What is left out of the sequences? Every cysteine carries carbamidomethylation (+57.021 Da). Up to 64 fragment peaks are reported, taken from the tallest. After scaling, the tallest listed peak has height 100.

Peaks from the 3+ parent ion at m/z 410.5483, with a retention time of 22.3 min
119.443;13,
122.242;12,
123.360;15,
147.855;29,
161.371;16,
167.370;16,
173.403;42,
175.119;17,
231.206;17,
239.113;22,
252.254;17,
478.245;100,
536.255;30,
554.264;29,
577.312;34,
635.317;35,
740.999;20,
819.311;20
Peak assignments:
175.119 → y1+
478.245 → y4+
577.312 → y5+
239.113 → b2+
554.264 → b5+
635.317 → b6-H2O+
First choice: THVESVVTAMR [99%]
Modifications: none
Chemical formula: C51H88N16O17S
Calculated mass: 1228.6234 Da
Explained intensity: 49%
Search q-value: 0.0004
Order not fixed by the main ion series: T1-H2, V3-S5, T8-M10

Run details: This one is from Ferrimicrobium acidiphilum DSM 19497. Recorded for this sample: strain: DSM 19497; material: cells. The digesting enzyme was trypsin. Acquired on Orbitrap Fusion with HCD.